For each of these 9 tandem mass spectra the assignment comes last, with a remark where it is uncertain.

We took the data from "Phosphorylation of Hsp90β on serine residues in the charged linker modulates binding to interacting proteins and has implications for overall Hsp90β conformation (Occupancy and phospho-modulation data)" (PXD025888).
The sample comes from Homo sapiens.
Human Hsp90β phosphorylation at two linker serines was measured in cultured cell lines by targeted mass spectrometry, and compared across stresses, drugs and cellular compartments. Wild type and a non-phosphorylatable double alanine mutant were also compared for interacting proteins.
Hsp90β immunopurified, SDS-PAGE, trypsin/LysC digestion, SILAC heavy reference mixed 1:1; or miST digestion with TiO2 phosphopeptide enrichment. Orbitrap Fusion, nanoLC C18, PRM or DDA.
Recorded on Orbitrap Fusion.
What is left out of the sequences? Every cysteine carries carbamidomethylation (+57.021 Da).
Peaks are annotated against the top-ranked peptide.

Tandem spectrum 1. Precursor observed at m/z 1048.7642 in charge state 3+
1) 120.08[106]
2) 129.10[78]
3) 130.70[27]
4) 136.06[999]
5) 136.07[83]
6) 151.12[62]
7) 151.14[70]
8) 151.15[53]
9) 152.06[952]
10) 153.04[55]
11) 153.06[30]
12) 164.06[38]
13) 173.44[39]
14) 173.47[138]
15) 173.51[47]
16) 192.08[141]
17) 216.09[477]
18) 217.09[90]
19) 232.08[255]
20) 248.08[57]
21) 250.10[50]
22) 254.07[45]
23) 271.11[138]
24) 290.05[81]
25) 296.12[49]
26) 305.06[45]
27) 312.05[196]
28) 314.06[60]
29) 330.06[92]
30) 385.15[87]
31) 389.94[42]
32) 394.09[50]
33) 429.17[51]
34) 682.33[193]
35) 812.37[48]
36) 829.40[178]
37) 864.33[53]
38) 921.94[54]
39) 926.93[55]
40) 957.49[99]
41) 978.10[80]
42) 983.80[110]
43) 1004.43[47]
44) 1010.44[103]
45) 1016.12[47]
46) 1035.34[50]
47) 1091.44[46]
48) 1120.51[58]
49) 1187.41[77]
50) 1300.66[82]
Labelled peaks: -
Proposed peptide: unassigned

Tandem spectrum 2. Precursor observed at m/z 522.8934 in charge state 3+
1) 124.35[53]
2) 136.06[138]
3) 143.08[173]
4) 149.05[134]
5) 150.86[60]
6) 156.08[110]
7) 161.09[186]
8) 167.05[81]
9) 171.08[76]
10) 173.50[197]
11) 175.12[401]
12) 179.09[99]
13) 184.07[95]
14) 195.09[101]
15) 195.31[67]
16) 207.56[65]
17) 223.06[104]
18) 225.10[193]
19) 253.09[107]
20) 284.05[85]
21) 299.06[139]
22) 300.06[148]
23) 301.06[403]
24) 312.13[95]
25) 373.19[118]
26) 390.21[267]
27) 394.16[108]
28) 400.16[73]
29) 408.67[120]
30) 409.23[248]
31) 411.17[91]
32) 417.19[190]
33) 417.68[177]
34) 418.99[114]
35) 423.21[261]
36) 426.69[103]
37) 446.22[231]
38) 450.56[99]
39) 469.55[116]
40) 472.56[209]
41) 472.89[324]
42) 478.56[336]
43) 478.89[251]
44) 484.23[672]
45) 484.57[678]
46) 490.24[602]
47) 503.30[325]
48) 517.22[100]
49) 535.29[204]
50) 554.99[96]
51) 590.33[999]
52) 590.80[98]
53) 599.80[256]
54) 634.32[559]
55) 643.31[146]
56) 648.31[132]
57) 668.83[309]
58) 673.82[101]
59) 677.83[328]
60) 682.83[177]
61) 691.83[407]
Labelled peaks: 175.12 [y1], 390.21 [y3], 503.30 [y4], 590.33 [y5], 535.29 [y9^2], 599.80 [y10^2], 643.31 [y11^2], 373.19 [y3-17], 590.80 [y10-18^2], 634.32 [y11-18^2], 677.83 [y12-98^2], 184.07 [b2-98], 400.16 [b4-98], 490.24 [precursor-98^3], 517.22 [precursor-17^3], 411.17 [int EGHS]
Proposed peptide: NS(ph)SEREGHSINTR - tentative; NSS(ph)EREGHSINTR - tentative
The site of the modification is ambiguous.
Source protein: Ataxin-2 (ATXN2, Q99700) | Protein's organism: Homo sapiens

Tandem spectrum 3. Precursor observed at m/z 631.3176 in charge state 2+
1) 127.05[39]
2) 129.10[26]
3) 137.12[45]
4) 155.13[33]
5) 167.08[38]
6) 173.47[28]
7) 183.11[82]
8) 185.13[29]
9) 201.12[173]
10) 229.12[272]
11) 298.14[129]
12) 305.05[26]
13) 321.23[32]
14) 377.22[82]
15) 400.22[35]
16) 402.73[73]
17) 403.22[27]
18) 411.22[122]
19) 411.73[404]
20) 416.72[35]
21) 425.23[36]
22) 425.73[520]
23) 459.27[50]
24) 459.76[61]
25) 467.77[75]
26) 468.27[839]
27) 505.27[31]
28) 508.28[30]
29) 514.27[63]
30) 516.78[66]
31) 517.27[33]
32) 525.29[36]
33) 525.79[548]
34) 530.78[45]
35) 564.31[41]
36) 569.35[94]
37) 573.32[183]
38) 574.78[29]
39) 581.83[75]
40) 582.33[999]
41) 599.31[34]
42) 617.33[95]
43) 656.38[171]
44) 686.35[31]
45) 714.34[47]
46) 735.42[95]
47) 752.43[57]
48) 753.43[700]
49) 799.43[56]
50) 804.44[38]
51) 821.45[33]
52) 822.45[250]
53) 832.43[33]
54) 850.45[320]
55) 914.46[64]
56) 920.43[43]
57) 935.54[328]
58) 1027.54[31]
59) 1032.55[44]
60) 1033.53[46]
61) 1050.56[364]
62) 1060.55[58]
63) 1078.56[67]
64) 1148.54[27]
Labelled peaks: 155.13 [y1], 321.23 [y2], 569.35 [y4], 656.38 [y5], 753.43 [y6], 377.22 [y6^2], 920.43 [y7], 1033.53 [y8], 1148.54 [y9], 574.78 [y9^2], 229.12 [b2], 137.12 [y1-18], 735.42 [y6-18], 822.45 [y7-98], 411.73 [y7-98^2], 935.54 [y8-98], 468.27 [y8-98^2], 1050.56 [y9-98], 525.79 [y9-98^2], 411.22 [b4-98], 508.28 [b5-98], 505.27 [b9-98^2], 201.12 [a2], 582.33 [precursor-98^2], 599.31 [int PSTFR(+10)]
Proposed peptide: IDIS(ph)PSTFR(+10)K(+8) - confident
Elemental formula: C40[13C]12H87N8[15N]6O19P | Theoretical neutral mass: 1260.6234 Da | Intensity explained: 67% | Source protein: Thyroid hormone receptor-associated protein 3 (THRAP3, Q9Y2W1) | Protein's organism: Homo sapiens

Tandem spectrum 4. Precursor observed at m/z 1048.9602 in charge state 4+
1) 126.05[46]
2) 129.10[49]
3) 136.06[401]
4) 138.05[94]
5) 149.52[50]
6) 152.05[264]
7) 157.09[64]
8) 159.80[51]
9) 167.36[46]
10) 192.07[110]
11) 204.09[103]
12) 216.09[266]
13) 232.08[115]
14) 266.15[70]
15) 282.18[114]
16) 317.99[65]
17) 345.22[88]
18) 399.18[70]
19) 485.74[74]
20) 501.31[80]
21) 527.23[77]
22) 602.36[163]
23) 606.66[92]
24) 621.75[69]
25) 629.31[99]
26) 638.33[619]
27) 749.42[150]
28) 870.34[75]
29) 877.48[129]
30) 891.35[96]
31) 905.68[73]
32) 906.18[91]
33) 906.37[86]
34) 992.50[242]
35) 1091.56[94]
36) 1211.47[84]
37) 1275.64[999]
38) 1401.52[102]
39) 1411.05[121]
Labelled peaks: -
Proposed peptide: unassigned

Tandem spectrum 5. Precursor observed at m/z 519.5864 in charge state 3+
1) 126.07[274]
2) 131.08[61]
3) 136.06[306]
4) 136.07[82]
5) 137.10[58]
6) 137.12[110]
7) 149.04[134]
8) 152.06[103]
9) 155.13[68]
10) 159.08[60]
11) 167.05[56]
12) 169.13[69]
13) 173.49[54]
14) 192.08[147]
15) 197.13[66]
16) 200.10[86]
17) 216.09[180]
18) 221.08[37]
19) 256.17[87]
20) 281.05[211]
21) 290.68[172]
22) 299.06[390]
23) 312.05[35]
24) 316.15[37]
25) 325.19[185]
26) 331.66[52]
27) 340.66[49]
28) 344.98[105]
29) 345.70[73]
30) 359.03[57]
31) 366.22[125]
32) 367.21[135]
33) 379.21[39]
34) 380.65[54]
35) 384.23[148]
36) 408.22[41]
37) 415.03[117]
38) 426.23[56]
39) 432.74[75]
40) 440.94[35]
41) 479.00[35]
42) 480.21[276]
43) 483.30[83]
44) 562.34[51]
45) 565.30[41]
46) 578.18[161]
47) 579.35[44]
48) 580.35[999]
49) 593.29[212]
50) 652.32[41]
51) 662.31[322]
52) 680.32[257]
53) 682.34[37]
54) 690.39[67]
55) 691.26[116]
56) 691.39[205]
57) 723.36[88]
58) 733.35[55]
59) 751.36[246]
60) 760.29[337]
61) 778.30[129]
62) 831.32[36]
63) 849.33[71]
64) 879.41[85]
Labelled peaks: 155.13 [y1], 256.17 [y2], 384.23 [y3], 483.30 [y4], 580.35 [y5], 290.68 [y5^2], 578.18 [b4], 691.26 [b5], 778.30 [b6], 849.33 [b7], 137.12 [y1-18], 366.22 [y3-18], 367.21 [y3-17], 562.34 [y5-18], 690.39 [y6-18], 691.39 [y6-17], 345.70 [y6-18^2], 480.21 [b4-98], 593.29 [b5-98], 680.32 [b6-98], 760.29 [b6-18], 340.66 [b6-98^2], 380.65 [b6-18^2], 751.36 [b7-98], 831.32 [b7-18], 879.41 [b8-98], 131.08 [int SA-28], 159.08 [int SA], 169.13 [int PV-28], 197.13 [int PV], 200.10 [int AQ], 316.15 [int DLS], 325.19 [int QPV], 426.23 [int PVQT]
Proposed peptide: S(ph)R(+10)EDLSAQPVQTK(+8) - confident
Elemental formula: C48[13C]12H104N13[15N]6O26P | Theoretical neutral mass: 1555.7362 Da | Intensity explained: 60% | Source protein: Tight junction protein 1 (TJP1, Q07157) | Protein's organism: Homo sapiens

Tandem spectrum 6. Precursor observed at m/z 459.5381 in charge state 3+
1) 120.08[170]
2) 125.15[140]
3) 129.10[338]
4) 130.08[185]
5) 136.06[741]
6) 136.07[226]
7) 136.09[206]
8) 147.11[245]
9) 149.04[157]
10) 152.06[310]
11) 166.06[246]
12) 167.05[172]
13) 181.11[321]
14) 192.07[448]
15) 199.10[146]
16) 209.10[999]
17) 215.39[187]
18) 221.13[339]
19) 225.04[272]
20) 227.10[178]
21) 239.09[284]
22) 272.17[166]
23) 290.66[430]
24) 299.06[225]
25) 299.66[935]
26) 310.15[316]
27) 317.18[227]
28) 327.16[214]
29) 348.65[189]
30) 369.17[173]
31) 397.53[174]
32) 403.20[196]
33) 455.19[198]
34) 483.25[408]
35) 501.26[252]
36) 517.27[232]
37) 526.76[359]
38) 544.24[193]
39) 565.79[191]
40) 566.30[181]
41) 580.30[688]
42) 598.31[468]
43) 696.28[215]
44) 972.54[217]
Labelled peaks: 147.11 [y1], 696.28 [y6], 348.65 [y6^2], 209.10 [b2], 310.15 [b3], 544.24 [b5], 129.10 [y1-18], 130.08 [y1-17], 317.18 [y3-98], 501.26 [y5-98], 598.31 [y6-98], 299.66 [y6-98^2], 181.11 [a2], 120.08 [imm F]
Proposed peptide: AHTFSHPPSS(ph)TK - doubtful; AHTFSHPPS(ph)STK - doubtful; AHTFSHPPSST(ph)K - doubtful
The site of the modification is ambiguous.
Source protein: TBC1 domain family member 4 (TBC1D4, O60343) | Protein's organism: Homo sapiens

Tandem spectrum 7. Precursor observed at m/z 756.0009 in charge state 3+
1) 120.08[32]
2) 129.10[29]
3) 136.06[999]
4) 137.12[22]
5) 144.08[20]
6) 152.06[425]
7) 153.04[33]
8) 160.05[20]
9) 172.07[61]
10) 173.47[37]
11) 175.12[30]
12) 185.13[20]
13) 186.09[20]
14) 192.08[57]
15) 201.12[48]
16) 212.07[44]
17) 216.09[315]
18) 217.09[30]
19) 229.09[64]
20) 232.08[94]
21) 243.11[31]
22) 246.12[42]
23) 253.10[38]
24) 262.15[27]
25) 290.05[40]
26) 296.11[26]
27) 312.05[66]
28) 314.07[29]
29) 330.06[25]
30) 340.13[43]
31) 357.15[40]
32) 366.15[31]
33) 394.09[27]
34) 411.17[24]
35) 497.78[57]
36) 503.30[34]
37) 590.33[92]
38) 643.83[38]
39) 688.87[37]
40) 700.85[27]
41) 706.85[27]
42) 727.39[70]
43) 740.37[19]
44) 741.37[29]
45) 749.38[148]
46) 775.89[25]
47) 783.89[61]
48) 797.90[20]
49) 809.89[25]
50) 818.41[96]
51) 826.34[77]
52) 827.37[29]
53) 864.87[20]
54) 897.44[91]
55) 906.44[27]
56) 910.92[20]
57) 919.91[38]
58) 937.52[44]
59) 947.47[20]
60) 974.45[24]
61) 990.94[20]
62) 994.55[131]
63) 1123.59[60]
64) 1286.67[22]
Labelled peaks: 175.12 [y1], 262.15 [y2], 503.30 [y4], 590.33 [y5], 727.39 [y6], 937.52 [y8], 994.55 [y9], 497.78 [y9^2], 1123.59 [y10], 1286.67 [y11], 643.83 [y11^2], 700.85 [y12^2], 749.38 [y13^2], 919.91 [y16^2], 172.07 [b2], 229.09 [b3], 357.15 [b4], 740.37 [y13-18^2], 783.89 [y14-98^2], 910.92 [y16-18^2], 906.44 [y17-98^2], 212.07 [b3-17], 340.13 [b4-17], 411.17 [b5-17], 144.08 [a2], 243.11 [int GGQ]
Proposed peptide: NGGQASSS(ph)PNYEGPLHSLQSR - fairly confident
Elemental formula: C90H141N30O37P | Theoretical neutral mass: 2264.9812 Da | Intensity explained: 30% | Source protein: Transcription factor 4 (TCF4, P15884) | Protein's organism: Homo sapiens

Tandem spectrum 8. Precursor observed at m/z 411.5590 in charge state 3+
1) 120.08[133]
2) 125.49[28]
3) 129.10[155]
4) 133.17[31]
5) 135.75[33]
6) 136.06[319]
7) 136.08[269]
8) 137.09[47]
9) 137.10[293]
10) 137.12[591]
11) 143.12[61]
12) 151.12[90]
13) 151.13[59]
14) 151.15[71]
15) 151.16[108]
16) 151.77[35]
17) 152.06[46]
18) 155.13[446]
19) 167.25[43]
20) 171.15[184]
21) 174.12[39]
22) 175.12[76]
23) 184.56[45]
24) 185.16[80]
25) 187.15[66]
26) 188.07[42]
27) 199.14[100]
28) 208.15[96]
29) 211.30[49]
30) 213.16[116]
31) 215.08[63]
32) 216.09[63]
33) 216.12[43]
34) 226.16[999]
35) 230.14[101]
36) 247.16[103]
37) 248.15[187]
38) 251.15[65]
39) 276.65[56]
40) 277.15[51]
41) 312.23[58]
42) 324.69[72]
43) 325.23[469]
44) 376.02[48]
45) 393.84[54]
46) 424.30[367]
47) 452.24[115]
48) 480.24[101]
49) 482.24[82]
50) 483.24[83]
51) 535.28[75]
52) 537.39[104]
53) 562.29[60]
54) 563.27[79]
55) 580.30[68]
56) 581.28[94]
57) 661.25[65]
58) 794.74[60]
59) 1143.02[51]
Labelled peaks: 155.13 [y1], 226.16 [y2], 325.23 [y3], 424.30 [y4], 537.39 [y5], 137.12 [y1-18], 208.15 [y2-18], 247.16 [b2-18], 248.15 [b2-17], 312.23 [int LVV], 136.08 [imm Y]
Proposed peptide: QK(+8)S(ph)YTLVVAK(+8) - tentative; QK(+8)SYT(ph)LVVAK(+8) - doubtful; QK(+8)SY(ph)TLVVAK(+8) - doubtful
The site of the modification is ambiguous.
Source protein: Band 4.1-like protein 2 (EPB41L2, O43491) | Protein's organism: Homo sapiens

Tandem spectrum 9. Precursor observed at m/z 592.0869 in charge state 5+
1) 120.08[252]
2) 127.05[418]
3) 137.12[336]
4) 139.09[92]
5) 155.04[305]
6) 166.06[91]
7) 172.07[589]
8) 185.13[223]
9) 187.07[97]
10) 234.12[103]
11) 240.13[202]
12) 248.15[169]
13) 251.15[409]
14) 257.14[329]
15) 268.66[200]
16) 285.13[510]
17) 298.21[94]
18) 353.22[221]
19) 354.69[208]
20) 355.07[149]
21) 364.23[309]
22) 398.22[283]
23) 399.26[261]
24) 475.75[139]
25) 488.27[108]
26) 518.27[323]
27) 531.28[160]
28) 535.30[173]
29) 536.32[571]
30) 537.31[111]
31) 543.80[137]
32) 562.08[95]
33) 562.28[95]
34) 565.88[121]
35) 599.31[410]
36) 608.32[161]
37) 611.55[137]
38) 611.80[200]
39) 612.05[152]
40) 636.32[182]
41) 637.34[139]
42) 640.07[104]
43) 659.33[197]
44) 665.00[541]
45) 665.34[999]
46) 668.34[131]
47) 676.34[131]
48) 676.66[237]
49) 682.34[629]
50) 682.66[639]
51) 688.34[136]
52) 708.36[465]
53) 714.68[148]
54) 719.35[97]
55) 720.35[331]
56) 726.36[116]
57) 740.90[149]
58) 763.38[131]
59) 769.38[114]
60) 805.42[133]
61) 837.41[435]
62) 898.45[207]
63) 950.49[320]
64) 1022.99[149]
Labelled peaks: 185.13 [y1], 298.21 [y2], 399.26 [y3], 536.32 [y4], 268.66 [y4^2], 708.36 [y6], 354.69 [y6^2], 837.41 [y7], 950.49 [y8], 475.75 [y8^2], 543.80 [y9^2], 608.32 [y10^2], 740.90 [y12^2], 805.42 [y13^2], 898.45 [y15^2], 599.31 [y15^3], 172.07 [b2], 535.30 [b5], 155.04 [b2-17], 518.27 [b5-17], 665.34 [b6-17], 187.07 [int GE], 251.15 [int LH], 257.14 [int HF-28], 285.13 [int HF], 364.23 [int LLH], 398.22 [int LHF], 120.08 [imm F], 537.31 [y4 13C]
Proposed peptide: GNLLHFPSS(ph)QGEEEK(+8)EK(+8)LEGDHTIR(+10) - tentative; GNLLHFPS(ph)SQGEEEK(+8)EK(+8)LEGDHTIR(+10) - tentative
The site of the modification is ambiguous.
Source protein: TP53-binding protein 1 (TP53BP1, Q12888) | Protein's organism: Homo sapiens